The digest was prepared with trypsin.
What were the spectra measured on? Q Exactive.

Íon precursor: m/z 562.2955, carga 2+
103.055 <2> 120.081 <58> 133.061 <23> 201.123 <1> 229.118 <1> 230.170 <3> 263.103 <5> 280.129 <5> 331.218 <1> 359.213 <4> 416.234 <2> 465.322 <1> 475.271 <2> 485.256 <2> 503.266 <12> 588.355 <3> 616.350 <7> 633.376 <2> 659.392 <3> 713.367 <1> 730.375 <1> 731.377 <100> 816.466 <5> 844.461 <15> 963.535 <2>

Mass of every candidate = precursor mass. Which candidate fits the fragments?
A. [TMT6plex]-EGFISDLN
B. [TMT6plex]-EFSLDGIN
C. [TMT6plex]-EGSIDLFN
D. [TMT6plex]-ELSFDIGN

Answer C: [TMT6plex]-EGSIDLFN. Matched ions (b and y): 3 for A, 2 for B, 8 for C and 2 for D.

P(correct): 0.99
Marked peaks: 731.377 b5+ | 120.081 imm F | 133.061 y1+ | 844.461 b6+ | 503.266 b3+ | 616.350 b4+ | 280.129 y2+ | 816.466 a6+ | 263.103 y2-NH3+ | 359.213 b1+ | 588.355 a4+ | 230.170 whole tag | 475.271 a3+ | 485.256 b3-H2O+ | 416.234 b2+ | 229.118 internal ID | 201.123 internal SI | 713.367 b5-H2O+ | 331.218 a1+